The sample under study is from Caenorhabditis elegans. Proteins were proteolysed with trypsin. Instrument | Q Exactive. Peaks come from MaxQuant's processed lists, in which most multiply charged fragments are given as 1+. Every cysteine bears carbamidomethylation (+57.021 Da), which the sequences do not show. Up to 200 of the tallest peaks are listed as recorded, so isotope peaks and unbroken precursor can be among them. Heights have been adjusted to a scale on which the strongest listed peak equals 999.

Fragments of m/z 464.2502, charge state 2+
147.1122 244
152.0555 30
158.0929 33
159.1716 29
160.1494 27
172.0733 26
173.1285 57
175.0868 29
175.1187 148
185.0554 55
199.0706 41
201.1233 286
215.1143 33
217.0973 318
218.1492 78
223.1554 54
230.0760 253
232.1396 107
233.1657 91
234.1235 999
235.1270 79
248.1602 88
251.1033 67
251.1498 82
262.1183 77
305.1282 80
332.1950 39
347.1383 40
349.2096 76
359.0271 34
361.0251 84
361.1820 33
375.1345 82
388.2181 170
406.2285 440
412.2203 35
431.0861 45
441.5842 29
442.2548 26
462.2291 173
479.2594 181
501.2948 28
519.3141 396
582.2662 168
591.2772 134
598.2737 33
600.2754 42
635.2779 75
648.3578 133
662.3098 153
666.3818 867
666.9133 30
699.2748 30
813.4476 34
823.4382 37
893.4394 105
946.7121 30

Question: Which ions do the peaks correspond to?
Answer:
y1	147.11
a2	234.12
a2 M+1	235.13
y2	248.16
b2	262.12
y3	349.21
y4-H2O	388.22
y4	406.23
y5	519.31
y6	666.38
y7	813.45

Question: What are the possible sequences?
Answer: NFFIGTTK
Estimated confidence: near certain

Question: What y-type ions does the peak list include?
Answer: y1, y2, y3, y4, y5, y6 and y7.

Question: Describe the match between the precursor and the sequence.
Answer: m/z (calc) = 464.2504; error = -0.3 ppm.

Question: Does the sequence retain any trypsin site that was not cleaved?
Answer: No missed sites.